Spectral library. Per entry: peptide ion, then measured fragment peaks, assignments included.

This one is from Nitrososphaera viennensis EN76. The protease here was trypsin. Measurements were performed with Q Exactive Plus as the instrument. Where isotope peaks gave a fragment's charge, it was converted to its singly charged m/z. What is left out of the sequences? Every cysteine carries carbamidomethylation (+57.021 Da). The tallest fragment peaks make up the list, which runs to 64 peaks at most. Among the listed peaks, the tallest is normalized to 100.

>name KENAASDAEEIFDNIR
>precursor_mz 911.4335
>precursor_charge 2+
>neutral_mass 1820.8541
         idx     Peak m/z    Rel. Int.          ion
---------------------------------------------------
           1     1821.861        100.0    precursor
           2     1803.846         15.1
           3     1704.716          2.5
           4     1693.776          8.0          y15
           5     1564.724         18.9          y14
           6     1547.703          1.0      y14-NH3
           7     1450.672         10.3          y13
           8     1420.622          2.4          b13
           9     1379.644         28.9          y12
          10     1308.608         45.2          y11
          11     1221.576         16.6          y10
          12     1158.520          3.4          b11
          13     1106.548         24.2           y9
          14     1045.448          2.2          b10
          15     1035.510         10.9           y8
          16      916.402          2.5           b9
          17      906.470         10.6           y7
          18      787.362          1.5           b8
          19      777.425          9.7           y6
          20      716.322          6.7           b7
          21      664.342         11.9           y5
          22      601.291          2.4           b6
          23      583.287          1.2       b6-H2O
          24      517.272          4.6           y4
          25      514.261          8.0           b5
          26      497.236          4.7       b5-NH3
          27      486.267          2.8           a5
          28      443.223          6.2           b4
          29      426.198          5.3       b4-NH3
          30      415.232          1.7           a4
          31      402.246         21.0           y3
          32      398.203          1.8
          33      386.163          1.1
          34      385.219          1.2       y3-NH3
          35      372.187          3.5           b3
          36      355.161          4.9       b3-NH3
          37      354.177          2.4       b3-H2O
          38      329.182          1.0
          39      327.165          1.2
          40      315.128          3.9 internal-ENA
          41      288.202          2.4           y2
          42      258.145          5.0           b2
          43      257.124          2.7 internal-NAA
          44      241.117          1.3       b2-NH3
          45      240.134          9.2       b2-H2O
          46      186.087          2.7  internal-NA
          47      175.119          8.1           y1
          48      158.093          1.1       y1-NH3
          49      155.118          3.0
          50      129.102         19.0
Confidence: very strong, 99%

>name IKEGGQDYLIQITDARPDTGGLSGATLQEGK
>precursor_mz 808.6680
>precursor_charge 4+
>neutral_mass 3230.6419
         idx     Peak m/z    Rel. Int.          ion
---------------------------------------------------
           1     2229.127         43.8          b21
           2     2115.066         39.3          b19
           3     2098.049         31.5      b19-NH3
           4     1987.009         66.6          y20
           5     1873.923         77.7          y19
           6     1856.921          3.2      y19-NH3
           7     1772.881         23.6          y18
           8     1657.850         39.3          y17
           9     1430.727          2.7          y15
          10     1413.700          2.3      y15-NH3
          11     1331.693          2.9
          12     1245.636         10.4          b11
          13     1228.589          2.5
          14     1219.605         10.8
          15     1218.615          8.8
          16     1172.119          2.4
          17     1171.591          2.7       b22^2+
          18     1163.593          2.3
          19     1119.578          2.8
          20     1117.585         36.2          b10
          21     1114.583          5.1       y22^2+
          22     1095.497          2.3
          23     1074.607          6.9
          24     1059.029         11.3
          25     1027.559          2.7
          26     1004.504        100.0           b9
          27      987.482          2.5       b9-NH3
          28      985.490          8.0   y20-NH3^2+
          29      985.010          3.3   y20-H2O^2+
          30      984.471          6.1
          31      976.507         10.1           a9
          32      976.496          2.3
          33      928.473          4.1
          34      891.426         57.0           b8
          35      890.458         28.8           y9
          36      872.417          3.4
          37      803.427         39.2           y8
          38      790.122          2.3
          39      778.340          4.7
          40      763.322          3.8
          41      746.405          8.6           y7
          42      745.324          2.7
          43      728.361         14.2           b7
          44      675.368         23.5           y6
          45      655.307          4.6
          46      632.231          4.3
          47      623.326          3.3       b11^2+
          48      574.321         16.8           y5
          49      557.304          3.5
          50      461.236         15.2           y4
          51      444.208         12.4       y4-NH3
          52      443.226          5.4       y4-H2O
          53      432.216          4.7
          54      392.180          2.6 internal-DYL
          55      372.189          2.7 internal-KEGG
          56      355.234          2.9 internal-LIQ
          57      333.178         14.1           y3
          58      315.166         12.2       y3-H2O
          59      299.135          2.7
          60      251.102          2.3
          61      242.186          5.7           b2
          62      242.150         17.8  internal-IQ
          63      229.154          5.5
          64      227.176          2.5  internal-LI
Confidence: very strong, 99%

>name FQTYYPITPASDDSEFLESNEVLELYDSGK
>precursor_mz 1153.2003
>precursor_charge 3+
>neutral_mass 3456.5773
         idx     Peak m/z    Rel. Int.          ion
---------------------------------------------------
           1     2155.440          5.1
           2     1742.861          9.6          y15
           3     1733.792          6.8
           4     1717.736          6.5
           5     1595.773          8.4          y14
           6     1482.694         71.3          y13
           7     1465.647          5.4
           8     1353.654         74.3          y12
           9     1273.598         11.4
          10     1267.196          4.1
          11     1266.627         22.1          y11
          12     1132.633          7.9
          13     1091.448         12.5
          14     1024.530         18.3
          15     1023.540         23.2           y9
          16     1015.504          5.2
          17     1014.485         11.9           b8
          18     1013.437          8.5
          19      997.488          7.6
          20      996.468          7.6
          21      962.409         14.7
          22      924.469         89.4           y8
          23      913.443          3.9           b7
          24      898.541         26.3
          25      849.331          4.5
          26      811.383         56.1           y7
          27      803.299          5.9
          28      798.399          4.3       y14^2+
          29      793.383          4.8       y7-H2O
          30      703.310         33.7           b5
          31      702.265         10.9
          32      685.300         29.2       b5-H2O
          33      682.342         81.5           y6
          34      675.305          8.1
          35      657.298          4.3
          36      582.064          3.7
          37      569.256        100.0           y5
          38      540.244         18.8           b4
          39      522.232         22.2       b4-H2O
          40      494.239          4.2
          41      486.184         22.8 internal-PASDD
          42      439.196          5.7
          43      428.180         24.4 internal-TYY
          44      411.112          3.3
          45      406.194         61.6           y4
          46      386.168          5.8
          47      377.182         20.1           b3
          48      371.158         10.1 internal-PASD
          49      359.171         27.4       b3-H2O
          50      312.191         11.1 internal-PIT
          51      294.179          5.6 internal-PIT-H2O
          52      291.166         46.6           y3
          53      279.136          9.2
          54      276.134         48.4           b2
          55      271.142          3.6
          56      265.119         16.3  internal-TY
          57      244.092          5.5  internal-NE
          58      243.133          4.3  internal-LE
          59      239.995          3.6
Confidence: very strong, 99%

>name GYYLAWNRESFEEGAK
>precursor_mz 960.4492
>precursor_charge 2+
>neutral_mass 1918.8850
         idx     Peak m/z    Rel. Int.          ion
---------------------------------------------------
           1     1919.893        100.0    precursor
           2     1774.809          2.8
           3     1773.783          3.8          b15
           4     1745.797          6.9          a15
           5     1702.753          4.3          b14
           6     1647.714          1.1
           7     1646.748          7.2     b13 iso1
           8     1645.733          6.4          b13
           9     1618.708          2.4
          10     1536.755          2.1          y13
          11     1518.693          2.3
          12     1516.677         14.6          b12
          13     1488.704          1.9
          14     1425.647          1.2
          15     1423.656         12.3          y12
          16     1406.663          1.8
          17     1387.651          1.4          b11
          18     1360.642          1.2
          19     1352.626         13.6          y11
          20     1310.629          1.5
          21     1279.019          1.1
          22     1240.585          2.8          b10
          23     1224.536          1.2
          24     1166.549          4.0          y10
          25     1149.505          1.2      y10-NH3
          26     1052.503          1.6           y9
          27      951.942          4.4 precursor-NH3^2+
          28      878.379          1.7       y8-H2O
          29      851.395          1.1
          30      850.417          2.3       y14^2+
          31      768.875          2.2       y13^2+
          32      767.360          2.9           y7
          33      680.329          2.5           y6
          34      568.276          2.6           b5
          35      540.276          1.1
          36      533.259          2.2           y5
          37      497.240          5.0           b4
          38      455.192          1.3
          39      404.214         15.5           y4
          40      386.204          4.3       y4-H2O
          41      384.156         24.0           b3
          42      339.135          3.0
          43      275.172         24.1           y3
          44      258.124          1.8  internal-AW
          45      223.140          1.1
          46      221.093          5.2           b2
          47      218.150          9.0           y2
          48      193.098          6.5           a2
          49      159.091          1.1   immonium W
          50      147.113         17.6           y1
          51      136.982          1.1
          52      136.076         30.9   immonium Y
Confidence: very strong, 99%